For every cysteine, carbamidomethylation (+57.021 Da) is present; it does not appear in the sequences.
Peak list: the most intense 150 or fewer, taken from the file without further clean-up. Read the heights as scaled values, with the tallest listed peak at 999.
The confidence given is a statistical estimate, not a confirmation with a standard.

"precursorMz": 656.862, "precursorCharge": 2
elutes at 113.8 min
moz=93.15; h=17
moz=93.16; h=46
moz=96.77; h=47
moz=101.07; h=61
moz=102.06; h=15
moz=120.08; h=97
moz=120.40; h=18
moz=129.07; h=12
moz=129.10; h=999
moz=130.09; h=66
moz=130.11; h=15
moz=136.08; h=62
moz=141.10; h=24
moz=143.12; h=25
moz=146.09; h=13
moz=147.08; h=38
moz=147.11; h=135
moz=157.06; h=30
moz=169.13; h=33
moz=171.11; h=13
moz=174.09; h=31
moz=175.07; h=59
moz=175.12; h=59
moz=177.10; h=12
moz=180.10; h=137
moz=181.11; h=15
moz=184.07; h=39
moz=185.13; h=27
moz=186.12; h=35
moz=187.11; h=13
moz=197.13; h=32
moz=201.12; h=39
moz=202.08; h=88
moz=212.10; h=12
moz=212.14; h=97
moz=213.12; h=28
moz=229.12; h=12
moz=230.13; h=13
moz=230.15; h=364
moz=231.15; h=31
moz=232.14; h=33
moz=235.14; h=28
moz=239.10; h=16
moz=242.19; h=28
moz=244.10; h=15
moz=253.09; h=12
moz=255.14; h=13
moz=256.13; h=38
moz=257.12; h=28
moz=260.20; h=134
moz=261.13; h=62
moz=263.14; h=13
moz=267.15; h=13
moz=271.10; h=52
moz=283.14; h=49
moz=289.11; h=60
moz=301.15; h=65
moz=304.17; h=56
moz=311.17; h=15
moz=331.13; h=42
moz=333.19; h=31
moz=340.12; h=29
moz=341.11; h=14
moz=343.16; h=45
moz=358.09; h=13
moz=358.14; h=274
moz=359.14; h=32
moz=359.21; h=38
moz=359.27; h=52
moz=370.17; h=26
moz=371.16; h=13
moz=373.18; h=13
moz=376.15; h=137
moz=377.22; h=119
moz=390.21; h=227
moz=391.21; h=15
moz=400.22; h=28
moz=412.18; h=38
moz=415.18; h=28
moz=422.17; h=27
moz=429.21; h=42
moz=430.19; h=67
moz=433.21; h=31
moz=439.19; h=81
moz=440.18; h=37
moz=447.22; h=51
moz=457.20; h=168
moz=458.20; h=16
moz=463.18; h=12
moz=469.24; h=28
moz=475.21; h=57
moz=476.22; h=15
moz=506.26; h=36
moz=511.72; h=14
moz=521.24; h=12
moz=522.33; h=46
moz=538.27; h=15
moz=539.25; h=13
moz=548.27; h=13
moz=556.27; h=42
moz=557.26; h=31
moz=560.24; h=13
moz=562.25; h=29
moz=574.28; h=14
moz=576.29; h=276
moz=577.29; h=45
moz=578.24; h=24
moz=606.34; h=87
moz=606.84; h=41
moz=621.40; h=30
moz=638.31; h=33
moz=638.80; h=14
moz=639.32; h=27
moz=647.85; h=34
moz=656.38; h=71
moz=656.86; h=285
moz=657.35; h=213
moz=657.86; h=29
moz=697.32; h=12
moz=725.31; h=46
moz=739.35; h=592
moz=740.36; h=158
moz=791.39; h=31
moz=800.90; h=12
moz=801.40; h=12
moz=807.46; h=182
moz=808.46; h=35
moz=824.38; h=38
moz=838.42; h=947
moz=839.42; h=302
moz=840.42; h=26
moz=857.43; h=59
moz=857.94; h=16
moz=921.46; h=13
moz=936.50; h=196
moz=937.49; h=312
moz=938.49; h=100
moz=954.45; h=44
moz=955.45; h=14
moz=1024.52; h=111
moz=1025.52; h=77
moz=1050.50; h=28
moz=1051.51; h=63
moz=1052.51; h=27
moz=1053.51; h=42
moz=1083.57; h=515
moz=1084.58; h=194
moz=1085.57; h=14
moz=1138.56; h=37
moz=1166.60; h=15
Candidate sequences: {"TKFEGEVYVLK": "99%"}
Formula: C62H97N13O18 | Intensity explained: 37% | Cleavages seen: 9 of 10 | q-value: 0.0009 | Observed mass: 1311.709 Da | Order not shown by the fragments: G5-E6
Fragment assignments: 129.10 y1-H2O; 1083.57 y9; 230.15 b2; 656.86 precursor++; 936.50 y8; 1084.58 y9 isotope; 807.46 y7; 147.11 y1; 260.20 y2; 377.22 b3; 120.08 immonium F; 212.14 b2-H2O; 606.34 y10++; 130.09 y1-NH3; 136.08 immonium Y; 359.27 y3; 522.33 y4; 954.45 b8; 1053.51 b9; 606.84 y10++ isotope; 359.21 b3-H2O; 506.26 b4; 808.46 y7 isotope; 791.39 b7; 231.15 b2 isotope; 621.40 y5; 213.12 b2-NH3; 242.19 y2-H2O; 415.18 internal-EGEV; 102.06 immonium E; 1166.60 b10; 130.11 y1-H2O isotope; 1085.57 y9 2nd isotope; 955.45 b8 isotope; 463.18 internal-FEGE

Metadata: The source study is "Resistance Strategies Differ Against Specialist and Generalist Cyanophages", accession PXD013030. Sample details: organism: Synechococcus; treatment: cyanophage infection. Digest: trypsin. How were the spectra acquired? On Q Exactive, using HCD.